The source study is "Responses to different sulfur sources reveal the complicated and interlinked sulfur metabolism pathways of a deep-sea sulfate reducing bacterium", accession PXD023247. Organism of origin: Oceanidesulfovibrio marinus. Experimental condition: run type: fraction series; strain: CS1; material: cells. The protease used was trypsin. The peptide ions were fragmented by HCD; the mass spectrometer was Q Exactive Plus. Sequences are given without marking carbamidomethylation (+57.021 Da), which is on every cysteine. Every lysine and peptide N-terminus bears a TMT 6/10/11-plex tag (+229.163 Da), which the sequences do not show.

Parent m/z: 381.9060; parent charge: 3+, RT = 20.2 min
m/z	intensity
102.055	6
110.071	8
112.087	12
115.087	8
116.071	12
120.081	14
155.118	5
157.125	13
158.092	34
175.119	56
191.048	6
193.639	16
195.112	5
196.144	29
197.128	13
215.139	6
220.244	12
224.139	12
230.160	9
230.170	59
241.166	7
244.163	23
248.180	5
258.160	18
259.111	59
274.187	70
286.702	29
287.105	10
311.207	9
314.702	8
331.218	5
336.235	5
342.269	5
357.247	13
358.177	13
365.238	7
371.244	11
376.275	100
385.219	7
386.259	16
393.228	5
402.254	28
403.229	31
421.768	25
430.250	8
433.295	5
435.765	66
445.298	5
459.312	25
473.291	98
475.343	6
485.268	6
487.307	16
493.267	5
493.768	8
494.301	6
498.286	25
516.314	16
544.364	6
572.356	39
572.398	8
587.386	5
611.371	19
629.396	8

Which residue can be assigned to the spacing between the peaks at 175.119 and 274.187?
A difference of 99.068 is observed; it matches valine (V), residue mass 99.068.

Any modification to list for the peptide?
None to report.

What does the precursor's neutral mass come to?
1142.696 Da; that is (m/z − 1.00728) times 3.

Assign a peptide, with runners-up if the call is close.
RELIEVR [very strong]

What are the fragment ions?
175.119  y1
274.187  y2
403.229  y3
516.314  y4
629.396  y5
193.639  b1 2+
258.160  b2 2+
314.702  b3 2+
371.244  b4 2+
435.765  b5 2+
158.092  y1-NH3
385.219  y3-H2O
498.286  b2-NH3
611.371  b3-NH3
572.356  parent 2+
102.055  Imm-E
112.087  Imm-R-NH3
230.170  cleaved tag

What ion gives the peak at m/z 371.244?
The ion b4 2+ gives the peak at m/z 371.244; it corresponds to the first 4 residues (RELI), charge 2+.

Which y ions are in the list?
y1, y2, y3, y4 and y5.

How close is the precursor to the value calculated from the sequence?
The calculated m/z equals 381.9064; accordingly, the error equals -1.1 ppm.

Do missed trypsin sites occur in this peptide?
Cleavage was missed after R1, for a total of 1.